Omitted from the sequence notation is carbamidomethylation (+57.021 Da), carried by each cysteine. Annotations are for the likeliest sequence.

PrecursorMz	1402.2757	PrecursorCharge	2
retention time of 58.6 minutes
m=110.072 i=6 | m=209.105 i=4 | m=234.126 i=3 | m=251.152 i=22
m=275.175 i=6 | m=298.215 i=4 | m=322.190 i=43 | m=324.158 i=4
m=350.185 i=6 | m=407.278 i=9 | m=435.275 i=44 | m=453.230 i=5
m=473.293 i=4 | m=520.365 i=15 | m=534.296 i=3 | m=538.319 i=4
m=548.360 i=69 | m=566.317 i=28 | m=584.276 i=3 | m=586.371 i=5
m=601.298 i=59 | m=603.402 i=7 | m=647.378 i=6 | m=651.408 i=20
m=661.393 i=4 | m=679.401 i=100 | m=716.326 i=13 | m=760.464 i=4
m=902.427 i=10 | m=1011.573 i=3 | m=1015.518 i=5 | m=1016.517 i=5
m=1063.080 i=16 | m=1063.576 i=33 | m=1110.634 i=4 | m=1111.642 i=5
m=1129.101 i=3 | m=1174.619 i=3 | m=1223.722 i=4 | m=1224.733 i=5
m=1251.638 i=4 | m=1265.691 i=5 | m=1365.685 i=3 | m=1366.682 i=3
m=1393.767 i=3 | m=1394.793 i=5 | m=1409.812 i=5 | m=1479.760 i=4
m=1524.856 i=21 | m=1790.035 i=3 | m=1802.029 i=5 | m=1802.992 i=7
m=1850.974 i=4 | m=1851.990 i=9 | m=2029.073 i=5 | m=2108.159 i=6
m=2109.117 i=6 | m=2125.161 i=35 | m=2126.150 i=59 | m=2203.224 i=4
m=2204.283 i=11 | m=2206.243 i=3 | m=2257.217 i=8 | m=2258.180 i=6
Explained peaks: {"y_2 +QK": 275.175, "y_5 +PND": 601.298, "y_6 +D": 716.326, "y_8 +SV": 902.427, "y_9 +I": 1015.518, "y_11 +HV": 1251.638, "y_12 +N": 1365.685, "y_19": 2125.161, "y_19(2+)": 1063.080, "b_2 +LH": 251.152, "b_3 +A": 322.190, "b_4 +L": 435.275, "b_5 +L": 548.360, "b_6 +M": 679.401, "y_5-NH3": 584.276, "b_6-H2O": 661.393, "a_4": 407.278, "a_5": 520.365, "a_6": 651.408, "p-NH3(2+)": 1393.767, "internal HA": 209.105, "internal ALL": 298.215, "internal PPE": 324.158, "internal PPEPI": 534.296, "internal PPEPII": 647.378, "imm H": 110.072, "y_9 M+1": 1016.517, "y_19(2+) M+1": 1063.576, "y_12 M+1": 1366.682, "y_19 M+1": 2126.150}
Assignment: LHALLMPPEPIIINHVISVDPNDQK (high, 99%)
PTMs: none | Molecular formula: C127H207N33O36S | Precursor mass error: +9.5 ppm | Explained intensity: 74% | Protein: SWI/SNF-related matrix-associated actin-dependent regulator of chromatin subfamily D member 1 (SMARCD1, Q96GM5) | Organism: Homo sapiens | Residues whose order the peaks leave open: L1-H2, P7-I13, H15-V16, S18-V19, P21-D23, Q24-K25

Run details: Species of origin: Homo sapiens. The protein sample was treated with trypsin for digestion. How were the ions fragmented? By HCD.